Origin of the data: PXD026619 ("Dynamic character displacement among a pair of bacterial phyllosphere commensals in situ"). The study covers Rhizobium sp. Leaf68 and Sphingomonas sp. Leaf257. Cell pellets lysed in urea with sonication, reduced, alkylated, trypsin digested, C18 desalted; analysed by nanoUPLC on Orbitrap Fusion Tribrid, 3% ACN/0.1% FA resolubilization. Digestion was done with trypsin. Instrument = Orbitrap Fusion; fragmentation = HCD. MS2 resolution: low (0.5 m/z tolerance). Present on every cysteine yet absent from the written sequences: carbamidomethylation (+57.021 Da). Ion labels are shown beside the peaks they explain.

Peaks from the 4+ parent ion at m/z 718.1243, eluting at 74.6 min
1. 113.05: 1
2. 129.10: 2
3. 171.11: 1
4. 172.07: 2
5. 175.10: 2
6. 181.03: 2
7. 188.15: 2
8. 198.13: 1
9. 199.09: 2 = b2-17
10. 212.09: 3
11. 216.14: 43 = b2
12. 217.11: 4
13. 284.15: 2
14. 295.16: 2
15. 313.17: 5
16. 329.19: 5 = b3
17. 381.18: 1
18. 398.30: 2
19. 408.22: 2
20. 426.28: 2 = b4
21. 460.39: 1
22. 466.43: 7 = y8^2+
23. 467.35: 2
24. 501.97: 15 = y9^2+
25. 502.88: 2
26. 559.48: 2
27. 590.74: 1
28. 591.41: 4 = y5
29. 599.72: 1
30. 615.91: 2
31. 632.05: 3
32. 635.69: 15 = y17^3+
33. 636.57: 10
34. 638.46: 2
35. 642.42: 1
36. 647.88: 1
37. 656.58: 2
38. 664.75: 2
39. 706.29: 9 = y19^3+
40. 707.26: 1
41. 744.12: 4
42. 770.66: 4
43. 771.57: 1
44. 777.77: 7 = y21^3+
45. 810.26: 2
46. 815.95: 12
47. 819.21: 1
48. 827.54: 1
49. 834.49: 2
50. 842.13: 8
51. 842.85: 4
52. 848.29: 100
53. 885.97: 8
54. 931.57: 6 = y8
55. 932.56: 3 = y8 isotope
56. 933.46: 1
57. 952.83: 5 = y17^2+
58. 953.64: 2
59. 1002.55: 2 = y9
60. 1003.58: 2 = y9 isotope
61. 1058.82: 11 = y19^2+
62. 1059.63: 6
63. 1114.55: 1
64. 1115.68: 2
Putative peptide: TNIPNTLPDSRDTTILDAPDKMVSVR
Est. probability: 0.99
PTMs: none; Theoretical neutral mass: 2868.4651 Da; Precursor mass error: +1.0 ppm; Matched intensity: 38%; Bonds covered: 9 of 25; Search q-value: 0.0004; Measured neutral mass: 2868.468 Da; Order taken from the database: T1-N2, T6-L7, P8-D9, S10-D17, P19-K21, M22-R26